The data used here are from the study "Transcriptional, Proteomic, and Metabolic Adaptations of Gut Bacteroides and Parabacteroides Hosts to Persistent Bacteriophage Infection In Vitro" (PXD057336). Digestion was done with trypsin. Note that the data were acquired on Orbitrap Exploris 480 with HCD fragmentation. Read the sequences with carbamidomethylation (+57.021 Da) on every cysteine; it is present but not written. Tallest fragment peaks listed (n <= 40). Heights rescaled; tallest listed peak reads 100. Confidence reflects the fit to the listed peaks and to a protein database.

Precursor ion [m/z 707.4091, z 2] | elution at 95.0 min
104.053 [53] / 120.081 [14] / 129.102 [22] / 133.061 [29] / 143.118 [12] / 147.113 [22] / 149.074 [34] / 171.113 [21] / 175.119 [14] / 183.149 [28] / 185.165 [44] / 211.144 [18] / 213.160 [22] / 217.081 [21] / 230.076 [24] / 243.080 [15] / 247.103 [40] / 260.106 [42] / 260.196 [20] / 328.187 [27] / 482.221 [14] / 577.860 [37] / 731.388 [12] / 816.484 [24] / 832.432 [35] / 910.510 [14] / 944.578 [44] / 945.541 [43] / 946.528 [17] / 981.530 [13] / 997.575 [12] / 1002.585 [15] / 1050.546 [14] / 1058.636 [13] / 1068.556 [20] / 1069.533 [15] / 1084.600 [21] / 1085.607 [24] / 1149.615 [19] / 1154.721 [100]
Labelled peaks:
175.119 y1
944.578 y8
1154.721 y10
577.860 y10++
260.106 b2
243.080 b2-NH3
104.053 imm(M)
Proposed peptide: MQPLSTELILIR
Posterior probability: 90%
Mods: none
Formula: C63H112N16O18S
Calculated monoisotopic mass: 1412.8061 Da
Bond coverage: 3 of 11
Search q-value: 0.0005